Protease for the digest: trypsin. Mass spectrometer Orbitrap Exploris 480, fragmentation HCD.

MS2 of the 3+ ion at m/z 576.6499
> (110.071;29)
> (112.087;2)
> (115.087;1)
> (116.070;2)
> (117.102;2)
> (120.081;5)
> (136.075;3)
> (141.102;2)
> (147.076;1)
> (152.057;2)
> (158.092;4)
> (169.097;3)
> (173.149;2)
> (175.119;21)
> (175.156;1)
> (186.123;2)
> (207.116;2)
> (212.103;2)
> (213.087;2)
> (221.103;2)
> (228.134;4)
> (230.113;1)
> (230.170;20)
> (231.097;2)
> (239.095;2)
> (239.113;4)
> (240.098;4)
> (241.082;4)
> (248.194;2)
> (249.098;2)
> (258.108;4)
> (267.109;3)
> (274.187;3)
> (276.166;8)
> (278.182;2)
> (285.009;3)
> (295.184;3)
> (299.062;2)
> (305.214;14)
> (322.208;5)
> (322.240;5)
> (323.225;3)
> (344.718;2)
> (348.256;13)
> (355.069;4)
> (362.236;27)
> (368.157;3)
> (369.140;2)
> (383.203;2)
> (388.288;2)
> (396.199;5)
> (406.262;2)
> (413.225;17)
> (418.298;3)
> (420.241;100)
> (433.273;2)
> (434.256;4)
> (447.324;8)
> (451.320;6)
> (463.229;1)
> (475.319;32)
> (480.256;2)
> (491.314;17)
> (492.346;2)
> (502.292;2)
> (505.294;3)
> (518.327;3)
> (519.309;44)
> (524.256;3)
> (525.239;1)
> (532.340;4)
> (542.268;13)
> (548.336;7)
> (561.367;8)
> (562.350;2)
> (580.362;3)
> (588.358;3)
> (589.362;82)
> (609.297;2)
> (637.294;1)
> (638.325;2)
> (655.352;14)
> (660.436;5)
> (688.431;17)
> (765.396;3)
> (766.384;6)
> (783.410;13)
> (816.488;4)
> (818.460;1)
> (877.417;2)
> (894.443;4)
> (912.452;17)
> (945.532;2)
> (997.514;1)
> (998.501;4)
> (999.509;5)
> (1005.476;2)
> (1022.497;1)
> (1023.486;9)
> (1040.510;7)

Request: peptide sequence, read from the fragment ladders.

The precursor at m/z 576.6499, charge 3+, has a neutral mass of 1726.928 Da.

For the y series, read from the C-terminus and start from water plus a proton (19.018):
y1 175.119: +156.101 = R
y2 276.166: +101.047 = T
y3 413.225: +137.059 = H
y4 542.268: +129.043 = E
y5 655.352: +113.084 = L/I
y6 783.410: +128.058 = Q
y7 912.452: +129.042 = E
y8 1040.510: +128.058 = Q
Subtract the last y ion from the whole peptide (MH+): 687.43 = a gap, not read here

b ions, from the N-terminus, starting at a proton (1.007):
b1 362.236: +361.229 = G with the terminal +304.21
b2 475.319: +113.083 = L/I
b3 589.362: +114.043 = N
b4 688.431: +99.069 = V
b5 816.488: +128.057 = Q
b6 945.532: +129.044 = E

The match is [TMTpro]-GLNVQEQLEHTR (calculated mass 1726.929 Da). The steps do not tell L from I, so the letters chosen there are not shown by the ladders.

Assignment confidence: very high
Peak annotations:
- 110.071: immonium H
- 112.087: immonium R-NH3
- 158.092: y1-NH3
- 175.119: y1
- 207.116: y3++
- 221.103: int. HT-H2O
- 228.134: int. LN
- 230.113: int. QE-CO
- 239.113: int. HT
- 240.098: int. QE-H2O
- 249.098: int. EH-H2O
- 258.108: int. QE
- 267.109: int. EH
- 276.166: y2
- 305.214: whole tag
- 362.236: b1
- 368.157: int. EHT
- 383.203: y6-H2O++
- 396.199: y3-NH3
- 413.225: y3
- 447.324: a2
- 475.319: b2
- 524.256: y4-H2O
- 525.239: y4-NH3
- 542.268: y4
- 561.367: a3
- 589.362: b3
- 638.325: y5-NH3
- 655.352: y5
- 660.436: a4
- 688.431: b4
- 765.396: y6-H2O
- 766.384: y6-NH3
- 783.410: y6
- 816.488: b5
- 894.443: y7-H2O
- 912.452: y7
- 945.532: b6
- 1022.497: y8-H2O
- 1023.486: y8-NH3
- 1040.510: y8